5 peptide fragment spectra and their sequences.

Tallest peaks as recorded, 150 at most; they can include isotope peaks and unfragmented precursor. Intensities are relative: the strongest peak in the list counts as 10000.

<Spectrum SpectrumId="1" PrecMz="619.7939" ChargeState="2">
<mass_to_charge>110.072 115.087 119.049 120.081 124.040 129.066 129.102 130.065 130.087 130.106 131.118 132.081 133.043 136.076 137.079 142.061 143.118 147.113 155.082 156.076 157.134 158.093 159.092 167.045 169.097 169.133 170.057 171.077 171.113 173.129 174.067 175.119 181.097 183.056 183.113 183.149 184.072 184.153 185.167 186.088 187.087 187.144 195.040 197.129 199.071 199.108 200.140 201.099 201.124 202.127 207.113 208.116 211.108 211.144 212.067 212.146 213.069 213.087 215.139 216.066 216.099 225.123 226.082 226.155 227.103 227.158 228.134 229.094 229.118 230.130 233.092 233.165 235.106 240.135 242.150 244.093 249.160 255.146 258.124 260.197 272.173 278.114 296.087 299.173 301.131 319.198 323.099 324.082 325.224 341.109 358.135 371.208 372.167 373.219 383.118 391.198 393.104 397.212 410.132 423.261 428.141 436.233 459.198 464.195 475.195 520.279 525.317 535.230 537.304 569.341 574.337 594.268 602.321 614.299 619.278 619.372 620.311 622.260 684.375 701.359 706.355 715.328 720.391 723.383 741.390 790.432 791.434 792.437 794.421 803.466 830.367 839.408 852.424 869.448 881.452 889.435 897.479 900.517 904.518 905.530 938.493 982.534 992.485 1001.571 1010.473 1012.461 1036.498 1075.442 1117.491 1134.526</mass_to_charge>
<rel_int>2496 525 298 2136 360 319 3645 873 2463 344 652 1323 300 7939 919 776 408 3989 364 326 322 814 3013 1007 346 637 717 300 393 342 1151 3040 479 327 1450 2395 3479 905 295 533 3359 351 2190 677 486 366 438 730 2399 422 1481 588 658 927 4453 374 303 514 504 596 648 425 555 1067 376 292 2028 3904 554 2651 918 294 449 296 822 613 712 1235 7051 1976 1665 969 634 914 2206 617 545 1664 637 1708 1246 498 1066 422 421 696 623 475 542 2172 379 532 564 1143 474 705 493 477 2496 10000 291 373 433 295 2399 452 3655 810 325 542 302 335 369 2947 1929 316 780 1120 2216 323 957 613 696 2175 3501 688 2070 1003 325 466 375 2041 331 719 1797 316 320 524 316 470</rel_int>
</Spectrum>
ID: NNESAWNYLK
Estimated confidence: 99%
Other possibilities: none found
Formula: C55H79N15O18 | Mass error: +0.4 ppm | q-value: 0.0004 | Residues whose order the peaks leave open: none
Annotated peaks: 129.102 -> y1-H2O; 130.087 -> y1-NH3; 130.106 -> y1-H2O 13C; 136.076 -> imm Y; 137.079 -> imm Y 13C; 147.113 -> y1; 159.092 -> imm W; 201.099 -> a2; 212.067 -> b2-NH3; 213.069 -> b2-NH3 13C; 229.094 -> b2; 260.197 -> y2; 341.109 -> b3-NH3; 358.135 -> b3; 372.167 -> internal AWN; 391.198 -> internal NYL; 423.261 -> y3; 428.141 -> b4-NH3; 459.198 -> internal SAWN; 464.195 -> internal WNY; 520.279 -> y4-NH3; 535.230 -> internal AWNY; 537.304 -> y4; 706.355 -> y5-NH3; 723.383 -> y5; 794.421 -> y6; 881.452 -> y7; 992.485 -> y8-H2O; 1075.442 -> b9-NH3

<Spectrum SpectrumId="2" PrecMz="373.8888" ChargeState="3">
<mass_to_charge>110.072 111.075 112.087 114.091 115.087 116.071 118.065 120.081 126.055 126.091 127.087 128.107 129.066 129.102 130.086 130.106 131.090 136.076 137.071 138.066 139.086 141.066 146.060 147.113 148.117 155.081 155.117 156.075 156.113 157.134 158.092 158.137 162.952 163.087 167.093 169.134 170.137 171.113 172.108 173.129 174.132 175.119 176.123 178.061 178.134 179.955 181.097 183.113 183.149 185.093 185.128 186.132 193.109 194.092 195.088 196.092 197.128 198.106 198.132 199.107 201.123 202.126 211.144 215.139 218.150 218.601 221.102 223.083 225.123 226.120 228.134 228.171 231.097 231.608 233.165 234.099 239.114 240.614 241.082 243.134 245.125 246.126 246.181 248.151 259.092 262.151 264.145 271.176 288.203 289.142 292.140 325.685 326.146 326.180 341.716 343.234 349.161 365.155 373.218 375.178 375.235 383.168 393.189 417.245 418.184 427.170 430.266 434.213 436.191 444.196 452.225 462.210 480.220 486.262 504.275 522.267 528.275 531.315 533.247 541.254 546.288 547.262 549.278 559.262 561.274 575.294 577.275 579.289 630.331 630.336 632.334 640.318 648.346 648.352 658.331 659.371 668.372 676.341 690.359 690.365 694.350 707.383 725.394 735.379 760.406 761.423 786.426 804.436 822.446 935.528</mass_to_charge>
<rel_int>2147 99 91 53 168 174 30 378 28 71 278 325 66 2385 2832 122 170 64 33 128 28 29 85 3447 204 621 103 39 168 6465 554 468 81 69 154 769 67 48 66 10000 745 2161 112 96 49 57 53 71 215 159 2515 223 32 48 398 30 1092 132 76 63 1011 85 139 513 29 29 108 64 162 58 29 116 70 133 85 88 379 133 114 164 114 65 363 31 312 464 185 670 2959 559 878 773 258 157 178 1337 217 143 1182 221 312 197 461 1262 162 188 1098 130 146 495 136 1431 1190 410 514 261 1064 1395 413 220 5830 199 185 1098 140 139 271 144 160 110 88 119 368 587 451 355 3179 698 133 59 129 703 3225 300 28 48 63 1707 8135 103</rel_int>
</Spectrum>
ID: LAIPGHTSPVK
Estimated confidence: 99%
Other possibilities: none found
Formula: C51H86N14O14 | Mass error: -0.2 ppm | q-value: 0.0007 | Residues whose order the peaks leave open: L1-A2
Annotated peaks: 110.072 -> imm H; 111.075 -> imm H 13C; 127.087 -> internal PG-CO; 129.102 -> y1-H2O; 130.086 -> y1-NH3; 130.106 -> y1-H2O 13C; 131.090 -> y1-NH3 13C; 147.113 -> y1; 148.117 -> y1 13C; 155.081 -> internal PG; 157.134 -> a2; 158.137 -> a2 13C; 167.093 -> internal GH-CO; 169.134 -> internal PV-CO; 170.137 -> internal PV-CO 13C; 183.149 -> internal IP-CO; 185.093 -> internal SP; 185.128 -> b2; 186.132 -> b2 13C; 195.088 -> internal GH; 196.092 -> internal GH 13C; 197.128 -> internal PV; 198.132 -> internal PV 13C; 211.144 -> internal IP; 221.102 -> internal HT-H2O; 228.171 -> y2-H2O; 239.114 -> internal HT; 246.181 -> y2; 292.140 -> internal PGH; 325.685 -> y6-H2O 2+; 326.146 -> internal HTS; 326.180 -> y6-NH3 2+; 343.234 -> y3; 383.168 -> internal GHTS; 393.189 -> internal PGHT; 430.266 -> y4; 480.220 -> internal PGHTS; 531.315 -> y5; 577.275 -> internal PGHTSP; 668.372 -> y6; 707.383 -> y7-H2O; 725.394 -> y7; 804.436 -> y8-H2O; 822.446 -> y8; 935.528 -> y9

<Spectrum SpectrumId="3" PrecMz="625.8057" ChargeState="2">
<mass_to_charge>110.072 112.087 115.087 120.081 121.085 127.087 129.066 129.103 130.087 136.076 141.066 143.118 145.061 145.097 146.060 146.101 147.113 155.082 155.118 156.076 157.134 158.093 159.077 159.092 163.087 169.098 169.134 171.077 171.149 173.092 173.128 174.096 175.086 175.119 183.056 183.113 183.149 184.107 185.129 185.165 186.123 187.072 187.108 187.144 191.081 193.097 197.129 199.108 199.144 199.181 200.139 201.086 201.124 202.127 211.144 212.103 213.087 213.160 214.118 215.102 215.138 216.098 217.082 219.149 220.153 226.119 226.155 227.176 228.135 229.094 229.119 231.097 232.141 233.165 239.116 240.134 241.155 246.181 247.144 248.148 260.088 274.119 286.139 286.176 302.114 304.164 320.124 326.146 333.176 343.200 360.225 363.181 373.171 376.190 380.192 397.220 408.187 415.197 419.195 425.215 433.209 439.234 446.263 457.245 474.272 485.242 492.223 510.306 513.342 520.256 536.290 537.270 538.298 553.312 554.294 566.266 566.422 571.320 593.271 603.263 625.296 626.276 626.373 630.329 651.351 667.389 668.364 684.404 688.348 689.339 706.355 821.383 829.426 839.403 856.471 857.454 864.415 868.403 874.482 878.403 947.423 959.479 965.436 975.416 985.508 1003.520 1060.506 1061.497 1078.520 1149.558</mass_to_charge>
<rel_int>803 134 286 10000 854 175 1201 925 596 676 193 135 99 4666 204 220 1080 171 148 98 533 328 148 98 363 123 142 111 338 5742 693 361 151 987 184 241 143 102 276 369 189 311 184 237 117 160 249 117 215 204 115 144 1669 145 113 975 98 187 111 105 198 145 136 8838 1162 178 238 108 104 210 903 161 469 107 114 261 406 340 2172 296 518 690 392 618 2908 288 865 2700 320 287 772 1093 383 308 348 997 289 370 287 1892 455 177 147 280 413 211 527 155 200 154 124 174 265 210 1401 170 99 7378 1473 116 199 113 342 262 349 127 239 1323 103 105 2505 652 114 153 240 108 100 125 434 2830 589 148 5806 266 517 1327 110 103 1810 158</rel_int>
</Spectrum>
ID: TALSGDLTEMGR
Estimated confidence: 99%
Other possibilities: none found
Formula: C50H87N15O20S | Mass error: -0.3 ppm | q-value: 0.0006 | Residues whose order the peaks leave open: none
Annotated peaks: 112.087 -> imm R-NH3; 145.097 -> a2; 146.101 -> a2 13C; 155.082 -> b2-H2O; 158.093 -> y1-NH3; 173.092 -> b2; 174.096 -> b2 13C; 175.119 -> y1; 232.141 -> y2; 260.088 -> internal SGD; 286.139 -> internal GDL; 286.176 -> b3; 363.181 -> y3; 373.171 -> internal LSGD; 492.223 -> y4; 593.271 -> y5; 688.348 -> y6-H2O; 706.355 -> y6; 821.383 -> y7; 878.403 -> y8; 947.423 -> y9-H2O; 965.436 -> y9; 1060.506 -> y10-H2O; 1078.520 -> y10; 1149.558 -> y11

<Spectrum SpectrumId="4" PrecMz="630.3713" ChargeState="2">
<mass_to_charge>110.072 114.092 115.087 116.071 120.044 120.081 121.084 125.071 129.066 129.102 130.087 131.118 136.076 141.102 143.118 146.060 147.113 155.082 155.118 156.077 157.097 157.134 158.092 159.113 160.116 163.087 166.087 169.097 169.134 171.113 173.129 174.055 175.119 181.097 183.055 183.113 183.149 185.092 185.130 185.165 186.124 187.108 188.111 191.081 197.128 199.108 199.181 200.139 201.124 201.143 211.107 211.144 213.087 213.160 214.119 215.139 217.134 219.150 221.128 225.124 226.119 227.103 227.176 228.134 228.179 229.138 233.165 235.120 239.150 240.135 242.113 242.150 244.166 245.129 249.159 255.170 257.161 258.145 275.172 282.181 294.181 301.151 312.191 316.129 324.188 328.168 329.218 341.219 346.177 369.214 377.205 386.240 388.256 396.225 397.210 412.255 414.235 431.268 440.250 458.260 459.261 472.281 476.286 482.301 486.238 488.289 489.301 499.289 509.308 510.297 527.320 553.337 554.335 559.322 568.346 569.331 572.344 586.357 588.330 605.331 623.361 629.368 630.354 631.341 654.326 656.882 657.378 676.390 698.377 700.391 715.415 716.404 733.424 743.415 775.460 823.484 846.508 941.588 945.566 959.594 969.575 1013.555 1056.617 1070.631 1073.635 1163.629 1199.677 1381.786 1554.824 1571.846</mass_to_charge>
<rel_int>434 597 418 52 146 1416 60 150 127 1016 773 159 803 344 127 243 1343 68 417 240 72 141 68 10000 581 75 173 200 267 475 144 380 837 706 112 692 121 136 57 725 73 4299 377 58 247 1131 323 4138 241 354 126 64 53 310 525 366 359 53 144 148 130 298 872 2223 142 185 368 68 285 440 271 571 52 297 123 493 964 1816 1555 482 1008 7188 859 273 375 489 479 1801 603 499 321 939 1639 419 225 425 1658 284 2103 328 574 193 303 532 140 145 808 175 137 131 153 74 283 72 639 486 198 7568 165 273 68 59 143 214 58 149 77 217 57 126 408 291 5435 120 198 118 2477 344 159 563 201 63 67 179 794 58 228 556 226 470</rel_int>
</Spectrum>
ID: SVNLLFPTLQK
Estimated confidence: 99%
Other possibilities: none found
Formula: C59H98N14O16 | Mass error: -0.4 ppm | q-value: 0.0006 | Residues whose order the peaks leave open: S1-V2
Annotated peaks: 120.081 -> imm F; 121.084 -> imm F 13C; 129.102 -> y1-H2O; 130.087 -> y1-NH3; 147.113 -> y1; 159.113 -> a2; 160.116 -> a2 13C; 169.097 -> b2-H2O; 171.113 -> internal PT-CO; 181.097 -> internal PT-H2O; 186.124 -> internal VN-CO; 187.108 -> b2; 188.111 -> b2 13C; 197.128 -> internal TL-H2O; 199.108 -> internal PT; 199.181 -> internal LL-CO; 200.139 -> internal NL-CO; 201.143 -> internal NL-CO 13C; 214.119 -> internal VN; 215.139 -> internal TL; 217.134 -> internal FP-CO; 227.176 -> internal LL; 228.134 -> internal NL; 228.179 -> internal LL 13C; 229.138 -> internal NL 13C; 242.150 -> internal LQ; 245.129 -> internal FP; 257.161 -> y2-H2O; 258.145 -> y2-NH3; 275.172 -> y2; 294.181 -> internal PTL-H2O; 301.151 -> b3; 312.191 -> internal PTL; 328.168 -> internal FPT-H2O; 341.219 -> internal NLL; 346.177 -> internal FPT; 386.240 -> a4; 388.256 -> y3; 396.225 -> b4-H2O; 397.210 -> b4-NH3; 414.235 -> b4; 440.250 -> internal PTLQ; 459.261 -> internal LFPT; 472.281 -> y4-NH3; 488.289 -> internal NLLF; 489.301 -> y4; 509.308 -> b5-H2O; 510.297 -> b5-NH3; 527.320 -> b5; 568.346 -> y5-H2O; 569.331 -> y5-NH3; 586.357 -> y5; 715.415 -> y6-H2O; 716.404 -> y6-NH3; 733.424 -> y6; 846.508 -> y7; 941.588 -> y8-H2O; 959.594 -> y8; 1056.617 -> y9-NH3; 1073.635 -> y9

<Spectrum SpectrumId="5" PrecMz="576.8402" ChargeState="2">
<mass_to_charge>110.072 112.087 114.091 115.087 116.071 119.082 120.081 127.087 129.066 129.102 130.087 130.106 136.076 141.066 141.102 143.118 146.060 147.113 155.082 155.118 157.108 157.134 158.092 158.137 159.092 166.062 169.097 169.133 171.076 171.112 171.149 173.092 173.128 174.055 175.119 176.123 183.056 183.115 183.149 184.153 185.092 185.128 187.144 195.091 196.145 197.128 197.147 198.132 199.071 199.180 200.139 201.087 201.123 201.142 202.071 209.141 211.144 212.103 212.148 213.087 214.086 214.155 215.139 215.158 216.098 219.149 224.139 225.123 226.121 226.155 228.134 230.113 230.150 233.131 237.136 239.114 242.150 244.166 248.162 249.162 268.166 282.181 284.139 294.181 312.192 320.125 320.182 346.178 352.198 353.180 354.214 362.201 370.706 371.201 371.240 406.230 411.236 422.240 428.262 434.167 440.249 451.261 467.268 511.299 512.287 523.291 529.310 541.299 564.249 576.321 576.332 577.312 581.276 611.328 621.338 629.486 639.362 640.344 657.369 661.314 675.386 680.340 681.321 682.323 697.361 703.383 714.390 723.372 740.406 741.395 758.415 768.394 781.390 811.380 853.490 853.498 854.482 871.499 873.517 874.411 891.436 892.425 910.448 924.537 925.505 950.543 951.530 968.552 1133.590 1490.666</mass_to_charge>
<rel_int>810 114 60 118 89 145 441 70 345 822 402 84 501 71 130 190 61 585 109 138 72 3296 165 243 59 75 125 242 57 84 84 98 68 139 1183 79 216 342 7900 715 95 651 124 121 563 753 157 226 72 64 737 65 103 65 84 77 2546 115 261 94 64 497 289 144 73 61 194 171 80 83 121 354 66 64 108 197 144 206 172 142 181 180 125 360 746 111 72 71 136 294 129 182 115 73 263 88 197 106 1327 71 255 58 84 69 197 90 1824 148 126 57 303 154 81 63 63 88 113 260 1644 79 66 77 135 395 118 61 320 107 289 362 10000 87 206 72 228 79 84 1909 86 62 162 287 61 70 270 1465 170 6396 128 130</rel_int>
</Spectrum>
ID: AIPITQTGPVR
Estimated confidence: 99%
Other possibilities: none found
Formula: C51H89N15O15 | Mass error: -0.4 ppm | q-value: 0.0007 | Residues whose order the peaks leave open: A1-I2, P9-V10
Annotated peaks: 112.087 -> imm R-NH3; 127.087 -> internal GP-CO; 155.082 -> internal GP; 157.108 -> y1-H2O; 157.134 -> a2; 158.092 -> y1-NH3; 158.137 -> a2 13C; 169.133 -> internal PV-CO; 175.119 -> y1; 176.123 -> y1 13C; 183.149 -> internal IP-CO; 184.153 -> internal IP-CO 13C; 185.128 -> b2; 187.144 -> internal IT-CO; 197.128 -> internal PV; 198.132 -> internal PV 13C; 211.144 -> internal IP; 212.103 -> internal TQ-H2O; 212.148 -> internal IP 13C; 215.139 -> internal IT; 230.113 -> internal TQ; 282.181 -> b3; 294.181 -> internal PIT-H2O; 312.192 -> internal PIT; 320.182 -> y6-H2O 2+; 354.214 -> y3-NH3; 370.706 -> y7-H2O 2+; 371.201 -> y7-NH3 2+; 371.240 -> y3; 411.236 -> y4-NH3; 428.262 -> y4; 440.249 -> internal PITQ; 511.299 -> y5-H2O; 512.287 -> y5-NH3; 529.310 -> y5; 541.299 -> internal PITQT; 639.362 -> y6-H2O; 640.344 -> y6-NH3; 657.369 -> y6; 740.406 -> y7-H2O; 741.395 -> y7-NH3; 758.415 -> y7; 853.490 -> y8-H2O; 871.499 -> y8; 950.543 -> y9-H2O; 951.530 -> y9-NH3; 968.552 -> y9

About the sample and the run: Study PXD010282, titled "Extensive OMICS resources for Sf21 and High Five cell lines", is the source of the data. Species listed for the study: Spodoptera frugiperda and Trichoplusia ni. The proteins underwent trypsin digestion. The peak lists were processed by MaxQuant, which moves fragments of known charge to their 1+ m/z.